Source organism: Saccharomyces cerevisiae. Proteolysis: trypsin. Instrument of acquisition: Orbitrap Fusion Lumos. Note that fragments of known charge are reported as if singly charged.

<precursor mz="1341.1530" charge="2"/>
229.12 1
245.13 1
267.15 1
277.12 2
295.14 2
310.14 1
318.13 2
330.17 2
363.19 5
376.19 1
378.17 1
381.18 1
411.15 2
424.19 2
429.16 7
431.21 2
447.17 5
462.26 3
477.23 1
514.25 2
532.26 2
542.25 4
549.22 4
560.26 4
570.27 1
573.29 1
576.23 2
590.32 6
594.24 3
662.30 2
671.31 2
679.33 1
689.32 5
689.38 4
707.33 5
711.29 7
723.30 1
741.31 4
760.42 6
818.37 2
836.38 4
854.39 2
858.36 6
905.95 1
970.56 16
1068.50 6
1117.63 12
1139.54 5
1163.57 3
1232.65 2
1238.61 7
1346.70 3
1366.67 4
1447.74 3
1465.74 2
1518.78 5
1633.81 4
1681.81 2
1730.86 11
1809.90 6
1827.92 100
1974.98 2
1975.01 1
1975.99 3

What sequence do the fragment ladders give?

A precursor at m/z 1341.1530 with charge 2+ means a neutral mass of 2680.291 Da.

y ladder, starting at 19.018 for water plus a proton, read from the C-terminus:
y ion 363.19: +344.17 = a gap (residues unknown)
y ion 462.26: +99.07 = V
y ion 590.32: +128.06 = Q
y ion 689.38: +99.06 = V
y ion 760.42: +71.04 = A
y ion 970.56: +210.14 = tentatively L/I + P, order unknown
y ion 1117.63: +147.07 = F
y ion 1232.65: +115.02 = D
y ion 1346.70: +114.05 = N
y ion 1447.74: +101.04 = T
y ion 1518.78: +71.04 = A
y ion 1633.81: +115.03 = D
y ion 1730.86: +97.05 = P
y ion 1827.92: +97.06 = P
y ion 1974.98: +147.06 = F
Last y ion to MH+: 706.32 = a gap (residues unknown)

b series (read from the N-terminus; start 1.007, a proton):
b ion 447.17: +446.16 = a gap (residues unknown)
b ion 560.26: +113.09 = L/I
b ion 707.33: +147.07 = F
b ion 854.39: +147.06 = F

Together the steps give [446.16 Da]LFFPPDATNDF[210.14 Da]AVQV[344.17 Da], with each open stretch written as its mass. Each L may be isoleucine.

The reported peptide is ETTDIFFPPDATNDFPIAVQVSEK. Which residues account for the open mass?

Gap 446.16 -> ETTD (446.165)
Gap 210.14 -> PI (210.137)
Gap 344.17 -> SEK (344.170)
The whole peptide comes to 2680.291 Da, against 2680.291 measured.

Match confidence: high
Explained peaks:
229.12: int. DI
245.13: int. FP
267.15: int. FF-CO
295.14: int. FF
310.14: int. PPD
318.13: int. TTD
330.17: int. TDI
363.19: y3
376.19: int. DIF
381.18: int. PPDA
429.16: b4-H2O
431.21: int. TTDI
447.17: b4
462.26: y4
477.23: int. TDIF
532.26: a5
542.25: b5-H2O
560.26: b5
573.29: y5-NH3
590.32: y5
679.33: a6
689.32: b6-H2O
689.38: y6
707.33: b6
760.42: y7
836.38: b7-H2O
854.39: b7
905.95: y17-NH3²⁺
970.56: y9
1117.63: y10
1232.65: y11
1346.70: y12
1447.74: y13
1518.78: y14
1633.81: y15
1730.86: y16
1809.90: y17-H2O
1827.92: y17
1974.98: y18
1975.99: y18 iso1